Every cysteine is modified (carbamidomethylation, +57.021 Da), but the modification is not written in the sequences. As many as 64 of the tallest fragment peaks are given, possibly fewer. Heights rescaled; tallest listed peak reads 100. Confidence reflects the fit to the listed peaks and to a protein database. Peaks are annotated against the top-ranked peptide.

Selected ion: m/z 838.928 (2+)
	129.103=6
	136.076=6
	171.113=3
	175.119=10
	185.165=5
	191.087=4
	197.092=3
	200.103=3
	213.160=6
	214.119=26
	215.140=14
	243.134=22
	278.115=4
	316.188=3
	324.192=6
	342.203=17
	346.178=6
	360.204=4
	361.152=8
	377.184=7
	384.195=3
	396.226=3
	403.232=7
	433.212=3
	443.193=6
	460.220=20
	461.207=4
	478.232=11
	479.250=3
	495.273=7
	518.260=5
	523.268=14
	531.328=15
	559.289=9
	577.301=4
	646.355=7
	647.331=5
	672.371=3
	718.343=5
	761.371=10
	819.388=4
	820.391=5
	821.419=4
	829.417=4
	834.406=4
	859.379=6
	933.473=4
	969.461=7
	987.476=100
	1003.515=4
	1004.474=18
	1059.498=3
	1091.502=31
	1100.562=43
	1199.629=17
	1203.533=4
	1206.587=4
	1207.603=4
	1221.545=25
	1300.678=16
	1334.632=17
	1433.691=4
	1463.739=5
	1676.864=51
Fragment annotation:
- 531.328: y4
- 646.355: y5
- 987.476: y8
- 1100.562: y9
- 1199.629: y10
- 1300.678: y11
- 1463.739: y12
- 214.119: b2
- 377.184: b3
- 478.232: b4
- 577.301: b5
- 129.103: y1-H2O
- 969.461: y8-H2O
- 197.092: b2-NH3
- 460.220: b4-H2O
- 461.207: b4-NH3
- 559.289: b5-H2O
- 672.371: b6-H2O
- 1676.864: parent
- 185.165: int. VL-CO
- 213.160: int. VL
- 278.115: int. NY
- 136.076: imm(Y)
Likeliest peptide: VNYTVLPEDDLRDK, 99%
Formula: C73H117N19O26
Monoisotopic mass: 1675.8417 Da
Share of listed intensity explained: 54%
Cleavages seen: 7 of 13
Protein match: Maltose ABC transporter periplasmic protein (SRIMR7_38225, A0ABY3ZE16)
Measured neutral mass: 1675.841 Da
Residues whose order the peaks leave open: V1-N2, P7-D9, L11-K14

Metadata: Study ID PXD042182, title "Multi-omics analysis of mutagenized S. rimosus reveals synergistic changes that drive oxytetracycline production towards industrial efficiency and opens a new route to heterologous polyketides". In terms of species, the sample is from Streptomyces rimosus subsp. rimosus. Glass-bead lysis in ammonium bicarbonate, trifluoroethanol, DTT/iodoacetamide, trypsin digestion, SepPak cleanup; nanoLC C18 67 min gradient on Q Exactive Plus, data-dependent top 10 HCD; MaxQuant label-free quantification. Recorded for this sample: material: cells. The proteins were cleaved with trypsin. Fragment peaks have been charge-reduced to 1+ wherever their charge could be determined.